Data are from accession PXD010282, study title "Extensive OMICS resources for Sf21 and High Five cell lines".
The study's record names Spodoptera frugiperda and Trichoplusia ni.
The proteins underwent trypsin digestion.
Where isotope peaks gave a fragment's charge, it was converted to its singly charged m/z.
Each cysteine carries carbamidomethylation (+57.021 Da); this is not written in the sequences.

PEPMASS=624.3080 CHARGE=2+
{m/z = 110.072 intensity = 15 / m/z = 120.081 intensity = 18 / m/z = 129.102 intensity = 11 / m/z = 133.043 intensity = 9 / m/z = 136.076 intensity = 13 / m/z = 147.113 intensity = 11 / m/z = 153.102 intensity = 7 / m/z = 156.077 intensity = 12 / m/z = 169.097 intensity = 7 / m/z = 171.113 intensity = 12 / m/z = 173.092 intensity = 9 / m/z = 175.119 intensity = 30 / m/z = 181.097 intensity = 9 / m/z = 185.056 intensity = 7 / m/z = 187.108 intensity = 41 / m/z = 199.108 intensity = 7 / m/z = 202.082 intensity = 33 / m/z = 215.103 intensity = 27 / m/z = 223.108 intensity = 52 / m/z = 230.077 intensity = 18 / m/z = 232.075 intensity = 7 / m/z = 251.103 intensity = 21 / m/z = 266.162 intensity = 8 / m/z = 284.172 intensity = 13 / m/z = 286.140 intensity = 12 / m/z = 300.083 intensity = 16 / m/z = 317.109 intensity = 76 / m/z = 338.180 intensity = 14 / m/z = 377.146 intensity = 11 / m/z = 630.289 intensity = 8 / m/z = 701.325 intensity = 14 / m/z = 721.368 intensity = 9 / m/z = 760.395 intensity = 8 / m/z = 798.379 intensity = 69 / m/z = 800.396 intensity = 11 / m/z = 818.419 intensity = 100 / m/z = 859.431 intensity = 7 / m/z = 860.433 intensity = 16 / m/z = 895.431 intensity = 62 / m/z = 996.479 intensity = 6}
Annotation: 175.119 [y(1)] | 721.368 [y(7)] | 818.419 [y(8)] | 202.082 [b(2)] | 317.109 [b(3)] | 185.056 [b(2)-NH3] | 300.083 [b(3)-NH3]
Peptide matches:
- SNDLPTMTAAAR, 90%
Modifications: none | Calculated mass: 1246.5976 Da | Intensity explained: 32% | From protein: Importin subunit alpha (LOC118280503, A0A2H1VR97)